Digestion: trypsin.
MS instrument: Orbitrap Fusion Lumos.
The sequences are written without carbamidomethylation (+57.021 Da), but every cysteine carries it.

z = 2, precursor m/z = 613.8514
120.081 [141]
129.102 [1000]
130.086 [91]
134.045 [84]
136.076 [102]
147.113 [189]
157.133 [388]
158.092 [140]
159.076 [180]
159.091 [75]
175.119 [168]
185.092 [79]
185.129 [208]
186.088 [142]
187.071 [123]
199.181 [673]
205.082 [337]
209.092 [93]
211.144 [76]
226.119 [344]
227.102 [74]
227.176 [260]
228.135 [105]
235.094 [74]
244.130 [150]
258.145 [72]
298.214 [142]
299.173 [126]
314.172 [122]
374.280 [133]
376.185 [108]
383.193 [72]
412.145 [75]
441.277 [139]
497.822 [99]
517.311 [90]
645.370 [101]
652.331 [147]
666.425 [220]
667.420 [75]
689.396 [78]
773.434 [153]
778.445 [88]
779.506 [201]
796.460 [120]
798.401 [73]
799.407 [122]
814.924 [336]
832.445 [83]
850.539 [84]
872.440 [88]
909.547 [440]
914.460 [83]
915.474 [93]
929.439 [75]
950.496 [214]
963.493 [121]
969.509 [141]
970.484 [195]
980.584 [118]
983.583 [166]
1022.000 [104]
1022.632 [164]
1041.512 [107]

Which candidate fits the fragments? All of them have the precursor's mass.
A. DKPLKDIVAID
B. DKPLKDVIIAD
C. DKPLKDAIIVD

(B)
The b and y ions that match come to 6 for A, 8 for B and 4 for C.

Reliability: almost certain
Peak annotations: y1 +D 134.05 | y2 +A 205.08 | y7 773.43 | y9 +PL 983.58 | b2 +DK 244.13 | b7 796.46 | b8 +I 909.55 | b9 +I 1022.63 | y2-18 187.07 | b2-18 226.12 | b2-17 227.10 | b7-18 778.45 | int IIA 298.21 | int PLKDVI 666.43